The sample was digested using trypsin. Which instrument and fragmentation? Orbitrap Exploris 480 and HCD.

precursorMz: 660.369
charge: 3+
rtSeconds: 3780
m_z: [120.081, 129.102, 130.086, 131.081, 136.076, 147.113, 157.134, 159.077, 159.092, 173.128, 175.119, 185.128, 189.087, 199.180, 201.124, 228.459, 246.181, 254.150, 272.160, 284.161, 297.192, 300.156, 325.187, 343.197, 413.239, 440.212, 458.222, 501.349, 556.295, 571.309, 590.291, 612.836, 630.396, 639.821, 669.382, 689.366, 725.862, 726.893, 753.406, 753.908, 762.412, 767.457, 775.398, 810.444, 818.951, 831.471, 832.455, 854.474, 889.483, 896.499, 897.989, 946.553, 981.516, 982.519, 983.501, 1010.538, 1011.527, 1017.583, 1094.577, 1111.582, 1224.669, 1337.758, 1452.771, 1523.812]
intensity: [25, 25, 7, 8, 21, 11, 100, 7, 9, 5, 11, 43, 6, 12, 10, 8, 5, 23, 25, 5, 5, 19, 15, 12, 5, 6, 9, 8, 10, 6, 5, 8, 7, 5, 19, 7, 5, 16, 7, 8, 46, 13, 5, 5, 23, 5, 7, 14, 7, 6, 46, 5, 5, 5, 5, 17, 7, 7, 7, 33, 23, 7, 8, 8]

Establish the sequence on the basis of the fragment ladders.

Precursor record: m/z 660.369 | charge 3+ | neutral mass 1978.085 Da.

The y series goes from the C-terminus, and its starting value is water plus a proton (19.018):
y1 147.113: +128.095 = K
y2 246.181: +99.068 = V
y4 501.349: +255.168 = a gap that fits R + V (order open)
y5 630.396: +129.047 = E
y6 767.457: +137.061 = H
y7 896.499: +129.042 = E
y8 1010.538: +114.039 = N
y9 1111.582: +101.044 = T
y10 1224.669: +113.087 = L/I
y11 1337.758: +113.089 = L/I
y12 1452.771: +115.013 = D
y13 1523.812: +71.041 = A
Beyond the last y ion, up to the whole peptide (MH+): 455.28 = a stretch that the mass alone does not identify

b series read N-terminus first; origin at a proton (1.007):
b2 185.128: +184.121 = a gap that fits A + L/I (order open)
b3 272.160: +87.032 = S
b4 343.197: +71.037 = A

Given the precursor mass, the b ion at 343.197 and the y ion at 1523.812 break bonds that are 113.09 apart: L/I

So far the sequence reads {184.121}SALADLLTNEHE{255.168}VK, with masses in place of the unread parts. Each L may be isoleucine.

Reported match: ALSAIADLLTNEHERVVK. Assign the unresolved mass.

- AL: calculated 184.121, observed 184.121
- RV: calculated 255.170, observed 255.168
The whole peptide comes to 1978.085 Da, against 1978.085 measured.

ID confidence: near certain
Assigned peaks: 157.134 -> a2; 897.989 -> y16++; 762.412 -> y13++; 185.128 -> b2; 1111.582 -> y9; 272.160 -> b3; 129.102 -> y1-H2O; 818.951 -> y14++; 1224.669 -> y10; 254.150 -> b3-H2O; 669.382 -> y11++; 300.156 -> int IAD; 1010.538 -> y8; 726.893 -> y12++; 325.187 -> b4-H2O; 854.474 -> y15++; 767.457 -> y6; 343.197 -> b4; 147.113 -> y1; 556.295 -> y9++; 201.124 -> int LS; 458.222 -> int LTNE; 1523.812 -> y13; 501.349 -> y4; 612.836 -> y10++; 1452.771 -> y12; 753.908 -> y13-NH3++; 131.081 -> int SA-CO; 753.406 -> y13-H2O++; 159.077 -> int SA; 889.483 -> y16-NH3++; 1337.758 -> y11; 130.086 -> y1-NH3; 630.396 -> y5; 896.499 -> y7; 173.128 -> y3++; 810.444 -> y14-NH3++; 413.239 -> int IADL; 246.181 -> y2